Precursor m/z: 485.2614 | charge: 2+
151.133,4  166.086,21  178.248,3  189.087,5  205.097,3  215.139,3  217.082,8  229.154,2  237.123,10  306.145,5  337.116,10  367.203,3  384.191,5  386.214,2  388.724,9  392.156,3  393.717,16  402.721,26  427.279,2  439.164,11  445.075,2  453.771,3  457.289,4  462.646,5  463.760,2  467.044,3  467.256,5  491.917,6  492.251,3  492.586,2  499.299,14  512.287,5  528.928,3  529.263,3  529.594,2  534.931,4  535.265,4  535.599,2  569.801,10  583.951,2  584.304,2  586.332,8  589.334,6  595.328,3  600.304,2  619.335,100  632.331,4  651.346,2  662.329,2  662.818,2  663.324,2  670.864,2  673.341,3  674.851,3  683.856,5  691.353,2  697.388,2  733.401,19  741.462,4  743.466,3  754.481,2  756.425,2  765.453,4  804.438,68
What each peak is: y1 = 166.086, y2 = 237.123, int. SFA = 306.145, b7++ = 367.203, y3 = 384.191, b4 = 386.214, b8-H2O++ = 393.717, b8++ = 402.721, b5 = 499.299, y5 = 584.304, b6 = 586.332, b7 = 733.401, b8 = 804.438
Proposed peptide: SRAALSFAF
Confidence in the match: 0.99
Other contenders: none
Calculated mass: 968.5080 Da | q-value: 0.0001

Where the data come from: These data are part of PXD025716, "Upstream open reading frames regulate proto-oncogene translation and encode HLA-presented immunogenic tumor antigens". organism=Homo sapiens. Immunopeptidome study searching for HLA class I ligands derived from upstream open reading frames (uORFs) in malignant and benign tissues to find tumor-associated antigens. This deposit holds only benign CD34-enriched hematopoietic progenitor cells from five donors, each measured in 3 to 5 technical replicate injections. Recorded for this sample: material: CD34-enriched hematopoietic progenitor cells from mobilized blood; clinical group: benign (no hematological malignancy); extract: HLA class I peptides (W6/32 immunoaffinity); method: nano-LC-MS/MS, Orbitrap Fusion Lumos, CID, positive. Digestion protocol: none (no protease). Peptides were fragmented with CID.